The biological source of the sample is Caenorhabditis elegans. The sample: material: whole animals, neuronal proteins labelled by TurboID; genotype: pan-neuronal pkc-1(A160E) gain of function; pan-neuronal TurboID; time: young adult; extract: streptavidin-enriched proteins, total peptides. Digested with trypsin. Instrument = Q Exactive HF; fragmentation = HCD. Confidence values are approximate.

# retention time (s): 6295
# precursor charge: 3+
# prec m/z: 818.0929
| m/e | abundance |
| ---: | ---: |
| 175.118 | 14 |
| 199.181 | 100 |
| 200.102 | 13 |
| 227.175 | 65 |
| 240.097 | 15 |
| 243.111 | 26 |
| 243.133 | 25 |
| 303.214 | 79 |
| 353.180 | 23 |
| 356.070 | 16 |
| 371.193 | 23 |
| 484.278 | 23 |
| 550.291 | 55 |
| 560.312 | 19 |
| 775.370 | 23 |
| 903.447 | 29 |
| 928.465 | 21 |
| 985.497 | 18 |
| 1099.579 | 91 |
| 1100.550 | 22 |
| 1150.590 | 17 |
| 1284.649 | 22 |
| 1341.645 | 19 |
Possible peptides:
1. ILEQLESVQAGANPVDLDAADKR [90%]
Calculated monoisotopic mass: 2451.2605 Da
Bonds covered: 9 of 22
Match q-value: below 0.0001
From protein: Resistance to inhibitors of cholinesterase protein 3 (ric-3, Q22472)
Taxon: Caenorhabditis elegans
Observed mass: 2451.257 Da
Stretches of unproven order: E3-Q4, E6-G11, A12-N13, P14-V15, D16-D18, A19-D21
Peak identities: y1 = 175.118; a2 = 199.181; QA internal = 200.102; b2 = 227.175; GAN internal = 243.111; LE internal = 243.133; y2 = 303.214; LEQ-H2O internal = 353.180; LEQ internal = 371.193; b4 = 484.278; y10++ = 550.291; y5 = 560.312; y8 = 903.447; y18++ = 928.465; y9-NH3 = 985.497; y10 = 1099.579; b11-H2O = 1150.590; y12 = 1284.649